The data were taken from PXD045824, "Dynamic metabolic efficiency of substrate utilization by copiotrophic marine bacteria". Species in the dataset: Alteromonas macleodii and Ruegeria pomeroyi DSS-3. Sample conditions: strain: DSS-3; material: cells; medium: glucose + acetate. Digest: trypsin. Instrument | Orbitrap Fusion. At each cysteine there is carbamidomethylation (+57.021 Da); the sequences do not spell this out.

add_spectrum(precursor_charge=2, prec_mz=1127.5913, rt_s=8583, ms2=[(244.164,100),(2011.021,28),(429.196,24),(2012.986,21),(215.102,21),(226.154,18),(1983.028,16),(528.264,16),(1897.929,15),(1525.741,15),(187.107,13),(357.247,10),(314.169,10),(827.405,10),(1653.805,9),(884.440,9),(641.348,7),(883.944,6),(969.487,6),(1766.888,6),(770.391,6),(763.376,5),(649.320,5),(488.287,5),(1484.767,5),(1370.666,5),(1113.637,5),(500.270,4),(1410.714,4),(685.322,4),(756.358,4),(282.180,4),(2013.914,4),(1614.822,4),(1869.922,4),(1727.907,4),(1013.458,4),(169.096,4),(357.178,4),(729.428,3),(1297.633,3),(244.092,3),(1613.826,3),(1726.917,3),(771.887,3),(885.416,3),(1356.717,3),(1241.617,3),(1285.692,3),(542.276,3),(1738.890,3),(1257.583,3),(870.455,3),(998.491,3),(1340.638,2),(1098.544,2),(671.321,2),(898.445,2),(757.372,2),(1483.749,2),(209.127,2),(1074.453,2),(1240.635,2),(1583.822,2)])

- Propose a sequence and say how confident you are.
  DVVDVLEQAGDRLDQIMIPK, 0.99

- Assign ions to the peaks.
  a2 187.11, b2 215.10, y2-H2O 226.15, internal-DQ 244.09, y2 244.16, b3 314.17, internal-LDQ 357.18, y3 357.25, b4 429.20, y4 488.29, a5 500.27, b5 528.26, b6 641.35, b12++ 649.32, y6 729.43, b14++ 763.38, b7 770.39, b15++ 827.41, a8 870.46, b16++ 883.94, b16++ isotope 884.44, b8 898.45, b9 969.49, y9 1113.64, y11 1285.69, b12 1297.63, y12 1356.72, b13 1410.71, y13 1484.77, b14 1525.74, y14 1613.83, y14 isotope 1614.82, b15 1653.81, y15 1726.92, y15 isotope 1727.91, a16 1738.89, b16 1766.89, a17 1869.92, b17 1897.93, b18 2011.02

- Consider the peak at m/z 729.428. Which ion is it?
  Identity of m/z 729.428: y6 - the last 6 residues (QIMIPK), charge 1+.

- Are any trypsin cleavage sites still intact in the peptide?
  1: after R12.

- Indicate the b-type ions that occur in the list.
  b2, b3, b4, b5, b6, b7, b8, b9, b12, b13, b14, b15, b16, b17 and b18.

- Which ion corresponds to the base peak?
  m/z 244.164 is identified as y2, representing the last 2 residues (PK), charge 1+.